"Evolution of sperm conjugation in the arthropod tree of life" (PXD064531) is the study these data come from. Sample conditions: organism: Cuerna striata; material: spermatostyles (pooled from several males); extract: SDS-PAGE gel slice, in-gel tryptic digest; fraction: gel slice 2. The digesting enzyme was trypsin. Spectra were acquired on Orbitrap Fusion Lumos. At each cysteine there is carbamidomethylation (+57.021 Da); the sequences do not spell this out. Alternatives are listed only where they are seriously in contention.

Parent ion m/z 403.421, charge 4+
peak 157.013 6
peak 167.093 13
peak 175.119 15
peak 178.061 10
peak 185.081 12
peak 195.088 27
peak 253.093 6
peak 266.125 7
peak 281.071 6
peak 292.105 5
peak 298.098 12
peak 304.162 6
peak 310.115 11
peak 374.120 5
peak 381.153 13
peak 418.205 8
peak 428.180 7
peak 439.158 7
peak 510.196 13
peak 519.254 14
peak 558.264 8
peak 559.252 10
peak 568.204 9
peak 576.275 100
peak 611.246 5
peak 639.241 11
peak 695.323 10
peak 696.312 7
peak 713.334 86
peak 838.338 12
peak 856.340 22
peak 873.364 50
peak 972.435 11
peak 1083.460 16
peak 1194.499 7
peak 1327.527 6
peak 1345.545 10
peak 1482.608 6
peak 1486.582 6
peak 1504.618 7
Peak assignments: 175.119 is y1 +R | 304.162 is y2 +E | 418.205 is y3 +N | 519.254 is y4 +T | 576.275 is y5 +G | 713.334 is y6 +H | 873.364 is y7 +C | 972.435 is y8 +V | 1345.545 is y11 +DEE | 1482.608 is y12 +H | 266.125 is b3 +AGH | 381.153 is b4 +D | 510.196 is b5 +E | 639.241 is b6 +E | 558.264 is y5-H2O | 559.252 is y5-NH3 | 695.323 is y6-H2O | 696.312 is y6-NH3 | 856.340 is y7-NH3 | 428.180 is y7-H2O(2+) | 1083.460 is y9-H2O | 1327.527 is y11-H2O | 611.246 is a6 | 167.093 is GH-CO internal | 195.088 is GH internal | 253.093 is HD internal | 298.098 is CH internal | 310.115 is GHD internal | 374.120 is DEE internal | 439.158 is GHDE internal
Leading candidate: AGHDEEVCHGTNER
Chance of being right: 99%
PTMs: only the fixed ones
Calculated mass: 1609.6539 Da
Share of listed intensity explained: 87%
Backbone bonds with an ion: 12 of 13
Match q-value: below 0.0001